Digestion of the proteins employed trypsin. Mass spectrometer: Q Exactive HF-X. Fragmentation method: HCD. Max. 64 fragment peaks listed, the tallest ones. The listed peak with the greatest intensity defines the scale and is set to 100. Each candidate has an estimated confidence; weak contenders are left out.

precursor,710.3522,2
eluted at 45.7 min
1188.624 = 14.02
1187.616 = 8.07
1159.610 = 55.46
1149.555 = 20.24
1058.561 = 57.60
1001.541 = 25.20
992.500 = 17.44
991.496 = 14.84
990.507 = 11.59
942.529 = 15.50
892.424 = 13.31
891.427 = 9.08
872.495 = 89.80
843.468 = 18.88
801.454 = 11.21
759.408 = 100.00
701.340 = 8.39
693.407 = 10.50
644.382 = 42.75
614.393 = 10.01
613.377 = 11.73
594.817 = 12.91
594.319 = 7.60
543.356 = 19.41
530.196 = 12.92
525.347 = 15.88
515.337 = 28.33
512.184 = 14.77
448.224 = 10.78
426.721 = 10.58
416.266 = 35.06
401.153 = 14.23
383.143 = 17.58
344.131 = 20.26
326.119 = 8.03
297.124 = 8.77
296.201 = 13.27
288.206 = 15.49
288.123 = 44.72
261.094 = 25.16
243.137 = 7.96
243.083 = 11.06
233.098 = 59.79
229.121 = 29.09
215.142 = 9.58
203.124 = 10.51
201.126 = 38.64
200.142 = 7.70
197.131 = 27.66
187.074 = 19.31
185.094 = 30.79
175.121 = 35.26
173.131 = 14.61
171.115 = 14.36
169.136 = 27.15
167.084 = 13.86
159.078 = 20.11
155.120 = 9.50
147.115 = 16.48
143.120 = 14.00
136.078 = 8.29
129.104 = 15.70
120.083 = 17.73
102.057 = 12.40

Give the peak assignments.
175.121 is y1 +R, 288.206 is y2 +I, 416.266 is y3 +Q, 515.337 is y4 +V, 644.382 is y5 +E, 759.408 is y6 +D, 872.495 is y7 +L, 1001.541 is y8 +E, 1058.561 is y9 +G, 1159.610 is y10 +T, 261.094 is b2 +EM, 243.083 is b2-H2O, 344.131 is b3-H2O, 401.153 is b4-H2O, 530.196 is b5-H2O, 102.057 is a1, 233.098 is a2, 701.340 is precursor-H2O 2+, 159.078 is internal TG, 187.074 is internal GE, 201.126 is internal LD-CO, 215.142 is internal EL-CO, 229.121 is internal LD, 243.137 is internal EL, 288.123 is internal TGE

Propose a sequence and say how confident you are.
* EMTGELDEVQIR	0.99

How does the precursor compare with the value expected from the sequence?
From the calculated m/z, 710.3428, an error of +13.2 ppm follows.

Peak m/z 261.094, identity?
m/z 261.094 is b2: the first 2 residues (EM), charge 1+.

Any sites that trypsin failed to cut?
No missed sites.